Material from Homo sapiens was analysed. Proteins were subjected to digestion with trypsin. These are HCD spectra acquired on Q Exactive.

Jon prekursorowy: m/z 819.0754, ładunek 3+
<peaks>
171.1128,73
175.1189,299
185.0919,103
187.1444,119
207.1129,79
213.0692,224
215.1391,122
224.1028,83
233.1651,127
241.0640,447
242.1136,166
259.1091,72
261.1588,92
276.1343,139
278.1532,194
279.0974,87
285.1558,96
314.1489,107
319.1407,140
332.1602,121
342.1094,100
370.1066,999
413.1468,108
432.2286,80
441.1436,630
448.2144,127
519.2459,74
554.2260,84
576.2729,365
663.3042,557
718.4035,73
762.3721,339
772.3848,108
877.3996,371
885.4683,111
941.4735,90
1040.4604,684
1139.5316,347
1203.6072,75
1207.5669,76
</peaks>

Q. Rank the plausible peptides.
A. VASTENGIIFGNIVYDVSGAASDR
ID confidence: 0.99
Other candidates: none close

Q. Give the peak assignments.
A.
- y10+, 1040.4604
- y7+, 663.3042
- y9+, 877.3996
- y6+, 576.2729
- y11+, 1139.5316
- y8+, 762.3721
- y1+, 175.1189
- FGN internal, 319.1407
- IF-CO internal, 233.1651
- y4+, 448.2144
- y7++, 332.1602
- b9+, 885.4683
- b8+, 772.3848
- NGI internal, 285.1558
- IF internal, 261.1588
- YD internal, 279.0974
- b12+, 1203.6072
- b2+, 171.1128

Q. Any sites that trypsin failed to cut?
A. No.

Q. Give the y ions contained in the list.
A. y1, y4, y6, y7, y8, y9, y10 and y11.

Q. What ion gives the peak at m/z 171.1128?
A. m/z 171.1128 is identified as b2+, representing the first 2 residues (VA), charge 1+.